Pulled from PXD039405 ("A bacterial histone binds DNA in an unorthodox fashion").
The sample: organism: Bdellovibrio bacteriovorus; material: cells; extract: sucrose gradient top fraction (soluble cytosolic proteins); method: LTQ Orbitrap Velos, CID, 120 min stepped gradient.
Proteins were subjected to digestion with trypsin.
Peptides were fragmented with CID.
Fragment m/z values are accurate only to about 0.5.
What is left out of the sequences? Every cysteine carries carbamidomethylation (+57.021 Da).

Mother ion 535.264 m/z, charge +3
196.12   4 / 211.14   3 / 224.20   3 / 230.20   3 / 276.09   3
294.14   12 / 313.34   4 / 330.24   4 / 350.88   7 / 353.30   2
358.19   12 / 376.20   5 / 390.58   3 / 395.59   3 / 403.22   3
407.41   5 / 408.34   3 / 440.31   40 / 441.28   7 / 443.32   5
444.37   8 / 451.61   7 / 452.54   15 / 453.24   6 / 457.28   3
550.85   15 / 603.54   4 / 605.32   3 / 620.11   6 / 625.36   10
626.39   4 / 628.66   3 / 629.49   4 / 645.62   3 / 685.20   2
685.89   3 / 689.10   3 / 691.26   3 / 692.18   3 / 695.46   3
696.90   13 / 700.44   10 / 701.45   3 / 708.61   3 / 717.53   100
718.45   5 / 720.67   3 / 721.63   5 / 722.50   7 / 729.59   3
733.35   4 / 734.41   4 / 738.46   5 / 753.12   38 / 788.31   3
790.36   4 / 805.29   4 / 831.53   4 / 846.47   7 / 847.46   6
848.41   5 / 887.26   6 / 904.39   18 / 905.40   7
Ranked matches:
* VAGM[+15.9949]HFMNPVPLM[+15.9949]K [0.65]
* VAGMHFM[+15.9949]NPVPLM[+15.9949]K [0.35]
Positional isomers that this scan does not fully resolve.
Neutral mass: 1602.770 Da
Annotation (best match): y2 at 294.14 | b4-NH3 at 358.19 | b8++ at 452.54 | b10++ at 550.85 | y6 at 700.44 | y6 M+1 at 701.45 | y12++ at 717.53 | y13++ at 753.12 | b7 at 790.36 | b8 at 904.39 | b8 M+1 at 905.40